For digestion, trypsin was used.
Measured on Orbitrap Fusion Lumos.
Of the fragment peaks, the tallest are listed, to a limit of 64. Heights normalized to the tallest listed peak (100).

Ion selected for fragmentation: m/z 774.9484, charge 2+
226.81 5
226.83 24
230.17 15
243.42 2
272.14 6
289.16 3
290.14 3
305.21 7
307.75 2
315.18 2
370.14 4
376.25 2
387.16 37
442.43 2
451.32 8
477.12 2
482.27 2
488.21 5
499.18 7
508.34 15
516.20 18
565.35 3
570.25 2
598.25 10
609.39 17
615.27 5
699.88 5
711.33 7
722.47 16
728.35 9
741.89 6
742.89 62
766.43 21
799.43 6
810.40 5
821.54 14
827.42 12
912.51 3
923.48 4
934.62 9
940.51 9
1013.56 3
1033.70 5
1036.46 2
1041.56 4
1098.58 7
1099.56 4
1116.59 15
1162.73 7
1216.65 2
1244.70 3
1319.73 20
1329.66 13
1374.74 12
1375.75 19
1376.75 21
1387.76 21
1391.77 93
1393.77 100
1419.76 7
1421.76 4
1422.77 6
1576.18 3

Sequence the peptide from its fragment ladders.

The neutral mass calculated from the precursor m/z 774.9484 and charge 2+ is 1547.882 Da.

Reading the y ions from the C-terminus, with water plus a proton (19.018) as the start:
y1 451.32: +432.30 = K(+304.21)
y2 508.34: +57.02 = G
y3 609.39: +101.05 = T
y4 722.47: +113.08 = L/I
y5 821.54: +99.07 = V
y6 934.62: +113.08 = L/I
y7 1033.70: +99.08 = V
y8 1162.73: +129.03 = E
MH+ exceeds the last y ion by 386.16, corresponding to a gap (residues unknown)

b-ion ladder, read starting at the N-terminus, from a single proton (1.007):
b2 272.14: +271.13 = maybe D + R; order not shown
b3 387.16: +115.02 = D
b4 516.20: +129.04 = E
b5 615.27: +99.07 = V
b6 728.35: +113.08 = L/I
b7 827.42: +99.07 = V
b8 940.51: +113.09 = L/I
b9 1041.56: +101.05 = T
b10 1098.58: +57.02 = G
What remains between the final b ion and the whole peptide (MH+, less water)? 432.30 = K(+304.21)

Sequence with mass gaps: <gap 271.13>DEVLVLTGK[TMTpro]. L is written for L/I.

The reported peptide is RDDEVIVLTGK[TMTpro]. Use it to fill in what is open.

- RD: calculated 271.128, observed 271.13
Total: 1547.884 Da calculated, 1547.882 Da from the precursor.

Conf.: secure, 99%
Marked peaks: b2 (272.14), tag ion (305.21), b3-NH3 (370.14), b3 (387.16), y1 (451.32), a4 (488.21), b4-NH3 (499.18), y2 (508.34), b4 (516.20), b5-NH3 (598.25), y3 (609.39), b5 (615.27), b6-NH3 (711.33), y4 (722.47), b6 (728.35), precursor-NH3^2 (766.43), a7 (799.43), b7-NH3 (810.40), y5 (821.54), b7 (827.42), a8 (912.51), b8-NH3 (923.48), y6 (934.62), b8 (940.51), a9 (1013.56), y7 (1033.70), b9 (1041.56), b10 (1098.58), y8 (1162.73)